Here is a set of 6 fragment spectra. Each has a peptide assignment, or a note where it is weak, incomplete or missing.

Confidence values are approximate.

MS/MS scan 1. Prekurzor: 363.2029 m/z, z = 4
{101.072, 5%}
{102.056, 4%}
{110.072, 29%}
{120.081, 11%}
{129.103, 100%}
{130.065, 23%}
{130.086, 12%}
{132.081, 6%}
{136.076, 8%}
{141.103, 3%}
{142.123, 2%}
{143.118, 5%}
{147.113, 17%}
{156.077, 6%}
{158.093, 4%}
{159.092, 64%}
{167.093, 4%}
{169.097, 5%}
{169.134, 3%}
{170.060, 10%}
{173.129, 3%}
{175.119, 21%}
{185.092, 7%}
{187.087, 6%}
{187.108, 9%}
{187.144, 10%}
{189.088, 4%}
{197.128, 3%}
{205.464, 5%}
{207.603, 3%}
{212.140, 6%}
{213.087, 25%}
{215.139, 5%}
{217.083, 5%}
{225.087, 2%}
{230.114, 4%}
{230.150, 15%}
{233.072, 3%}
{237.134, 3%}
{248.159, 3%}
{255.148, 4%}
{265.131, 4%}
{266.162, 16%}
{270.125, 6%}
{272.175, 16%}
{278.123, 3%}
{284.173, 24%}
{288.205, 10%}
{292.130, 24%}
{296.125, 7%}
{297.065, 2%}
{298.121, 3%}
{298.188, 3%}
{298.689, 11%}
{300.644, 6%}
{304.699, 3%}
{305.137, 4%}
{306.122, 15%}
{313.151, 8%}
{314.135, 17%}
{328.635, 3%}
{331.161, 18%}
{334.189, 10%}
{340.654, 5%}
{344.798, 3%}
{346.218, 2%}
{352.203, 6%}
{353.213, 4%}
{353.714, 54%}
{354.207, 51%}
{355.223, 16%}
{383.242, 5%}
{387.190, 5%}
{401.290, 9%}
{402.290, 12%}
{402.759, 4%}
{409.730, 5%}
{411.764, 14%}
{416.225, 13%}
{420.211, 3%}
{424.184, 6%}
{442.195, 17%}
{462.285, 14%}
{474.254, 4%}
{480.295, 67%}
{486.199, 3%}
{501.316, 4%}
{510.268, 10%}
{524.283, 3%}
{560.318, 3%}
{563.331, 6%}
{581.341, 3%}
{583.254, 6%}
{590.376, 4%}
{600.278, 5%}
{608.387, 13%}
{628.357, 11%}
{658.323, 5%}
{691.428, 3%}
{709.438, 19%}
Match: PDTQWITKPVHK (0.99)
Modified residues: none
Error: +3.4 ppm
Bonds covered: 10 of 11
From protein: Large ribosomal subunit protein eL15 (RPL15, P61313)
Measured neutral mass: 1448.782 Da
Peak annotations: y1-18 (129.103), y4 (480.295), W immonium (159.092), H immonium (110.072), b2 (213.087), y2 (284.173), y6 (709.438), b4 (442.195), b3 (314.135), y1 (147.113), y6^2+ (355.223), y2-18 (266.162), y7^2+ (411.764), y4-18 (462.285), y5 (608.387), y1-17 (130.086), internal PVH (334.189), a2 (185.092), b3-18 (296.125), b4-18 (424.184), y3 (383.242), Q immonium (101.072), y7-18^2+ (402.759), y6-18 (691.428), y5^2+ (304.699), y9-17^2+ (560.318), y6-18^2+ (346.218)

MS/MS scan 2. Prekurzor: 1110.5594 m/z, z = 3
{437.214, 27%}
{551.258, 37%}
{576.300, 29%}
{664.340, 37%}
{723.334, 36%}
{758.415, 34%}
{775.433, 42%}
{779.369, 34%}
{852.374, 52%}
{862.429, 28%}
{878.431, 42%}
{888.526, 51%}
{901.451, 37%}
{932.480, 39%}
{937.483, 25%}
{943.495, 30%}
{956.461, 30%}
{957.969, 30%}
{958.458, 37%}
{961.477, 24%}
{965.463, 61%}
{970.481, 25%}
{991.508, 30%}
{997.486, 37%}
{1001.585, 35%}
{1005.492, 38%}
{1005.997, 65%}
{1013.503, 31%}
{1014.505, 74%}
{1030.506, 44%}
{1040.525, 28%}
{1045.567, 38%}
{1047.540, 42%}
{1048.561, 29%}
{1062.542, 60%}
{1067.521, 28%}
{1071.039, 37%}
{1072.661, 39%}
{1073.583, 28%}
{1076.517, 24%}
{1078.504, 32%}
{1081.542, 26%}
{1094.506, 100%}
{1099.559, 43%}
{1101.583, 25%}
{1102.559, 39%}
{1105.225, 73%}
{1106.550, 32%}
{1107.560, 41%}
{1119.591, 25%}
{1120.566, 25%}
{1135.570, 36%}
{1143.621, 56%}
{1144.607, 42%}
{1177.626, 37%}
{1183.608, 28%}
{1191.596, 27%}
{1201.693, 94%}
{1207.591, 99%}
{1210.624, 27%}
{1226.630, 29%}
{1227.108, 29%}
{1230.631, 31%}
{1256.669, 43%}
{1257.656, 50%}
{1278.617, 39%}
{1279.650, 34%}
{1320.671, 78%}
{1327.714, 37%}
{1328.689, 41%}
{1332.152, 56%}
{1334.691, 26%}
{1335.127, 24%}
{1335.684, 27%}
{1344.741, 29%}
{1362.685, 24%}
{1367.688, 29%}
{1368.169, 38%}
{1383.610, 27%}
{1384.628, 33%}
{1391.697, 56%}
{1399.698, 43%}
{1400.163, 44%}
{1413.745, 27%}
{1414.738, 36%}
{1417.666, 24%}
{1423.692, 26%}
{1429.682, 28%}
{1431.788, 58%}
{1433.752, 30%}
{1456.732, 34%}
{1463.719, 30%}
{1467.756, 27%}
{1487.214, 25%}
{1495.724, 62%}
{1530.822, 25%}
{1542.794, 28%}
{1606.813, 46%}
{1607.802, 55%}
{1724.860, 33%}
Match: IVKPN[Ammonia-loss]GEKPDEFESGISQALLELEM[Oxidation]NSDLK (0.30) / other (0.70)
Measured neutral mass: 3328.656 Da
Peak annotations: y9 (1094.506), y10 (1207.591), y11 (1320.671), b19^2+ isotope (1005.997), y8 (965.463), y12 (1391.697), y7 (852.374), y14 (1606.813), y9-64 (1030.506), y11-64 (1256.669), y17^2+ (932.480), b19^2+ (1005.492), y12-64 (1327.714), y6 (723.334), b23-18^2+ (1230.631), y5 (576.300), b16^2+ (862.429), y14-64 (1542.794), b18-17^2+ (961.477)

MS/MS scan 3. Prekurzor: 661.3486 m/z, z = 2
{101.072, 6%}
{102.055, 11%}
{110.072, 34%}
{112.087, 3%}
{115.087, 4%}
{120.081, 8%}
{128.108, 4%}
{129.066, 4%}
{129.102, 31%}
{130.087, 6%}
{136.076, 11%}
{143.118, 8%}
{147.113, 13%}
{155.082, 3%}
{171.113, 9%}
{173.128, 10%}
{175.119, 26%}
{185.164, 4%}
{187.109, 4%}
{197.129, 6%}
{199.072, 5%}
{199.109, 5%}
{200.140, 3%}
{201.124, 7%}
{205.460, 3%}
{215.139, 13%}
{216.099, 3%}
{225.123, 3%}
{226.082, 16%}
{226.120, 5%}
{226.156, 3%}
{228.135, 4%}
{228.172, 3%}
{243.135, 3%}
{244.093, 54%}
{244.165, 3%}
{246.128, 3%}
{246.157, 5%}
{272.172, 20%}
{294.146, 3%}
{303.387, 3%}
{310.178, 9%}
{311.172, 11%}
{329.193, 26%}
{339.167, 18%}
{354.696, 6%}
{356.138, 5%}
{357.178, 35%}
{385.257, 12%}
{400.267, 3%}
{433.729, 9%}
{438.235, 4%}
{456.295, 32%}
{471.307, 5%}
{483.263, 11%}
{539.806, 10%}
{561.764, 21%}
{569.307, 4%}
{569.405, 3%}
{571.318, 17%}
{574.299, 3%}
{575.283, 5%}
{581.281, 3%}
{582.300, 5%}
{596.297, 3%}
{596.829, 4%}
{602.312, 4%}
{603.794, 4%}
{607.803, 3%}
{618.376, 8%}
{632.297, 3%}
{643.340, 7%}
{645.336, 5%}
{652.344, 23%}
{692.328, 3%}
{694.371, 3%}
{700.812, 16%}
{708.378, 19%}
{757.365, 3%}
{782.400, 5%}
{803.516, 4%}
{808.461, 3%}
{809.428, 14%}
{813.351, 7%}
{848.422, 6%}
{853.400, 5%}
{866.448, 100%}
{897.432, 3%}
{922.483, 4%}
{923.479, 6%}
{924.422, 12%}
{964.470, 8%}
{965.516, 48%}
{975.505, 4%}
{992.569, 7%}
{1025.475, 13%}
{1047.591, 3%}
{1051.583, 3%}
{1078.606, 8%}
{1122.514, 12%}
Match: ENLVGTHDAPIR (0.99)
Modified residues: none
Error: +3.1 ppm
Bonds covered: 10 of 11
From protein: Mitotic checkpoint protein BUB3 (BUB3, O43684)
Measured neutral mass: 1320.683 Da
Peak annotations: y8 (866.448), b2 (244.093), y9 (965.516), b3 (357.178), H immonium (110.072), y4 (456.295), y1 (175.119), p-18^2+ (652.344), y6 (708.378), b3-18 (339.167), y5 (571.318), b2-18 (226.082), y7 (809.428), y3 (385.257), y9^2+ (483.263), a1 (102.055), y10^2+ (539.806), y8^2+ (433.729), y10 (1078.606), y6^2+ (354.696), internal NL (228.135), b4-18 (438.235), y11^2+ (596.829), b6-18 (596.297), internal NL-28 (200.140), a2 (216.099), b11^2+ (574.299), R-17 immonium (112.087)

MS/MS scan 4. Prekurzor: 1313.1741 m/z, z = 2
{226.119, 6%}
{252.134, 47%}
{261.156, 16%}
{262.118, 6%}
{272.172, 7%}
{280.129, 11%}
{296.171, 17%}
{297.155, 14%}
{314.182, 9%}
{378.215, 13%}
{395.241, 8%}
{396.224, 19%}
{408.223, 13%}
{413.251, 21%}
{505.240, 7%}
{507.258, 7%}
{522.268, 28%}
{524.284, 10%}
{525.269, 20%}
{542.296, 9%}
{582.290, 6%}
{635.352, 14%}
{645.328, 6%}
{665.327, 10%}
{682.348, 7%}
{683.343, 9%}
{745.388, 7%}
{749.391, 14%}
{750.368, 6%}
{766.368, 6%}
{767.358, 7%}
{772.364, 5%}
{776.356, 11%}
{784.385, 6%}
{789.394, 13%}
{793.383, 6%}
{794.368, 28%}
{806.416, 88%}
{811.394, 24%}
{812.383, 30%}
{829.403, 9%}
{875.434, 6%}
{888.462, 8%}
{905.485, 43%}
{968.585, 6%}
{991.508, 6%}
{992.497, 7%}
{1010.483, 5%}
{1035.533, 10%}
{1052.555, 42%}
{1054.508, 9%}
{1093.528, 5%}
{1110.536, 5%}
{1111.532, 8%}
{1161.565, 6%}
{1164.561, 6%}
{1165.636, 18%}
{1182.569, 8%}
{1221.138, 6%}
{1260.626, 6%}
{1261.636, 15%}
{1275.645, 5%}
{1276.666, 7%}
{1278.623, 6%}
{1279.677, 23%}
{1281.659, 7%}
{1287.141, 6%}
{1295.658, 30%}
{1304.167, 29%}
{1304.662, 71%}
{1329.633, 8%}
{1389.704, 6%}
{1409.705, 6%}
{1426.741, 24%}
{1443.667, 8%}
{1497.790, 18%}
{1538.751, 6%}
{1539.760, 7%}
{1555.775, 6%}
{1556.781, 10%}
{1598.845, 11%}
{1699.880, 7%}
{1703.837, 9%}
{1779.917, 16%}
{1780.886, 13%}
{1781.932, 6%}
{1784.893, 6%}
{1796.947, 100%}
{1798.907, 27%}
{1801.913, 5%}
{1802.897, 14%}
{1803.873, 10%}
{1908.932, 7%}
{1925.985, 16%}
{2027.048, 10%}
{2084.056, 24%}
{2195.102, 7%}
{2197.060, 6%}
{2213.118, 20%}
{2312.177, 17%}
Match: unassigned
Measured neutral mass: 2624.334 Da

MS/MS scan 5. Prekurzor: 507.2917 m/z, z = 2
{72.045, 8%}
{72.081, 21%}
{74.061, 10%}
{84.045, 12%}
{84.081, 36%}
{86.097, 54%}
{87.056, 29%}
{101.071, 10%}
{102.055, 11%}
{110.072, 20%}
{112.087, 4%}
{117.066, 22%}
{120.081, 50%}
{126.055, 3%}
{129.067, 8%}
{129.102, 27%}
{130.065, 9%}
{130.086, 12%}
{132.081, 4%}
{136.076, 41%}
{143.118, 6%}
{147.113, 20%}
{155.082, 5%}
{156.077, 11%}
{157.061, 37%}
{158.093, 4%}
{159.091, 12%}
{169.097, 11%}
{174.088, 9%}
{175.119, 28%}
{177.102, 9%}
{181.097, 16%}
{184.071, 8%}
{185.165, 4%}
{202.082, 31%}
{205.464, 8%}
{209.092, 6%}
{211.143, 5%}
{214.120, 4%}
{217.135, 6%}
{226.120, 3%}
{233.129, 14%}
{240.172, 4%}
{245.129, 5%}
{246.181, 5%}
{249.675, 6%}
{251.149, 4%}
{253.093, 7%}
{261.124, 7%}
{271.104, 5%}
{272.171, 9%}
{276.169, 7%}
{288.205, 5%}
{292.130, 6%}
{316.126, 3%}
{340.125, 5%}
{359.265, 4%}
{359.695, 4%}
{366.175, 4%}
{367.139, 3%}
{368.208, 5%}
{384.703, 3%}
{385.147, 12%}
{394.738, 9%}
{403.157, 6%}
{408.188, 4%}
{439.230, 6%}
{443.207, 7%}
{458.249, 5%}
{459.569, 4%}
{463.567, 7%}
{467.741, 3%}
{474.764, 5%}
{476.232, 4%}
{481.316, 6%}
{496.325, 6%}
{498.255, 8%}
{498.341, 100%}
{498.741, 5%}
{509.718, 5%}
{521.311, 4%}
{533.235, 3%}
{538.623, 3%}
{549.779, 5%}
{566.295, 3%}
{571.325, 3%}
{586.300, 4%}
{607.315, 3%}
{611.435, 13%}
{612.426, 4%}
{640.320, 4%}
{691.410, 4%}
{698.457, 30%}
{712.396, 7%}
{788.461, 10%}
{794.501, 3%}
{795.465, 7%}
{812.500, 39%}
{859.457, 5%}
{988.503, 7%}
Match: [Carbamidomethyl]-GSNSLPLLR (0.65) / other (0.35)
Measured neutral mass: 1012.569 Da
Peak annotations: y4 (498.341), L/I immonium (86.097), y7 (812.500), b2 (202.082), y6 (698.457), a1 (87.056), y1 (175.119), y5 (611.435), b4-18 (385.147), a2 (174.088), b2-18 (184.071), y7-17 (795.465), b4 (403.157), y4-17 (481.316), y4^2+ (249.675), y2 (288.205), y1-17 (158.093), R-17 immonium (112.087), y7-18 (794.501), b3 (316.126)

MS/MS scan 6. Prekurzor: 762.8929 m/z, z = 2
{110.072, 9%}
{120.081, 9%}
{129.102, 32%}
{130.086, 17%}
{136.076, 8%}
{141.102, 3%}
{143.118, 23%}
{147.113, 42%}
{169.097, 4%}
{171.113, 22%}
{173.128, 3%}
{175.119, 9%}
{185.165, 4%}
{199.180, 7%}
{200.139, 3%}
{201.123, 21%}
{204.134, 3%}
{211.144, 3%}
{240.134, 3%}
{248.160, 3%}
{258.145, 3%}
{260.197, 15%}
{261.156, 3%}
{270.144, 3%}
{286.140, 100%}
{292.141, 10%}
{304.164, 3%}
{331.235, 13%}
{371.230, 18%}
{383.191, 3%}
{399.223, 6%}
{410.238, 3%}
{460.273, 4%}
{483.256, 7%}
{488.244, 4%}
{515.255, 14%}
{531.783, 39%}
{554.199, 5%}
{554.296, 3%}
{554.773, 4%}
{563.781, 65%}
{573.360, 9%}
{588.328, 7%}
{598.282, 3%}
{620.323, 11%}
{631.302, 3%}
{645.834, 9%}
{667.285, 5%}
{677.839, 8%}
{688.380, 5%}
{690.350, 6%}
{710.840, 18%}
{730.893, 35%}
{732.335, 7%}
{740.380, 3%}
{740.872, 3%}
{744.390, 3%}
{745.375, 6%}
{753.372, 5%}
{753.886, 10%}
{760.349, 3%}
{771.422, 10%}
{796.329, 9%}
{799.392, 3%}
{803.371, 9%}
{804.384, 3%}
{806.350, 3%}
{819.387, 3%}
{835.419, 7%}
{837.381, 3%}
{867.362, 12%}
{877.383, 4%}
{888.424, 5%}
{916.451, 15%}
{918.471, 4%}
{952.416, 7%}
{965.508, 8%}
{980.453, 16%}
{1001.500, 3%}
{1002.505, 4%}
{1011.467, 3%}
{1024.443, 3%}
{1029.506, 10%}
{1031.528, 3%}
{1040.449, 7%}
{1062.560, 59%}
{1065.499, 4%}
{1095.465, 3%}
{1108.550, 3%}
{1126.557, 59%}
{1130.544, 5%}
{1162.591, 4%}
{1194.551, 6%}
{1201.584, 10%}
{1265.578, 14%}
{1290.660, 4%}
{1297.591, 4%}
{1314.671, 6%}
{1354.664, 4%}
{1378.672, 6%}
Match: unknown
Measured neutral mass: 1523.771 Da

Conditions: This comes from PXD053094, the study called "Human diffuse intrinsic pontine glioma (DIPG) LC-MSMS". Sample origin: Homo sapiens. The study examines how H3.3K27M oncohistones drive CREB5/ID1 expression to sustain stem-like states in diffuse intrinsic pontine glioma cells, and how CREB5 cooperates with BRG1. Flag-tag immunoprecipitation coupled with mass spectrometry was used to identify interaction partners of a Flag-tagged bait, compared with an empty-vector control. Digestion of the proteins employed trypsin. Precursors were fragmented using HCD; instrument: Q Exactive HF.